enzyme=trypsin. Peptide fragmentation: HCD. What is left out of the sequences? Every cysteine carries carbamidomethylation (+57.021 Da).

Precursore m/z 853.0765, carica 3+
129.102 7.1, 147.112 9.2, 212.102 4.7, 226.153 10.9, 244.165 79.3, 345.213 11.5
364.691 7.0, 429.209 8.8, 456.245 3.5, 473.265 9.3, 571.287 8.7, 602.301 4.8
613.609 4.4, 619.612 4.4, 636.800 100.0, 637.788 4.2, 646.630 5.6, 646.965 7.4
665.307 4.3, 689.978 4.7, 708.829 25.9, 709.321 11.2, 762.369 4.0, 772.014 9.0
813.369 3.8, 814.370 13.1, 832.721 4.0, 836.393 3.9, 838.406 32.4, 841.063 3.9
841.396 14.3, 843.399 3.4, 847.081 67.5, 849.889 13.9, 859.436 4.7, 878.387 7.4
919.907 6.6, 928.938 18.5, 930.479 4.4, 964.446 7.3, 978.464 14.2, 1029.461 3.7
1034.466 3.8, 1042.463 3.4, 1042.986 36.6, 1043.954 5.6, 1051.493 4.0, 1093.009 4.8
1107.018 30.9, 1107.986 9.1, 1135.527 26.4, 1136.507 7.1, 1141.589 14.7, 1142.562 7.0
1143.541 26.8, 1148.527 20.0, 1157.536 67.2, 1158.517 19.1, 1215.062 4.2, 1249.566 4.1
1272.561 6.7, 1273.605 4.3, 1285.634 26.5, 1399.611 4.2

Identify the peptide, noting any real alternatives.
RANRTEENVSDGSPNAGTVEQTPK, probability 99%

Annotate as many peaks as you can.
- y1, 147.112
- y2, 244.165
- y3, 345.213
- y4, 473.265
- y8, 859.436
- y9, 930.479
- y11, 1141.589
- y11²⁺, 571.287
- y13, 1285.634
- b6²⁺, 364.691
- b7²⁺, 429.209
- b11²⁺, 636.800
- b12²⁺, 665.307
- b13²⁺, 708.829
- b15²⁺, 814.370
- b16²⁺, 849.889
- b17²⁺, 878.387
- b18²⁺, 928.938
- b19²⁺, 978.464
- b20²⁺, 1042.986
- b21²⁺, 1107.018
- b22²⁺, 1157.536
- y1-H2O, 129.102
- y2-H2O, 226.153
- y4-NH3, 456.245
- b13-NH3, 1399.611
- b16-NH3²⁺, 841.396
- b18-H2O²⁺, 919.907
- b20-NH3²⁺, 1034.466
- b22-H2O²⁺, 1148.527
- p-H2O³⁺, 847.081
- int(PN), 212.102

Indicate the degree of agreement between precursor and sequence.
The calculated m/z comes out at 853.0794, for an error of -3.4 ppm.

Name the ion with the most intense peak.
The ion at m/z 636.800 is b11²⁺, corresponding to the first 11 residues (RANRTEENVSD), charge 2+.

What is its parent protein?
Cyclin-dependent kinase inhibitor 1B (Cdkn1b, P46414, Mus musculus), residues 166 to 189.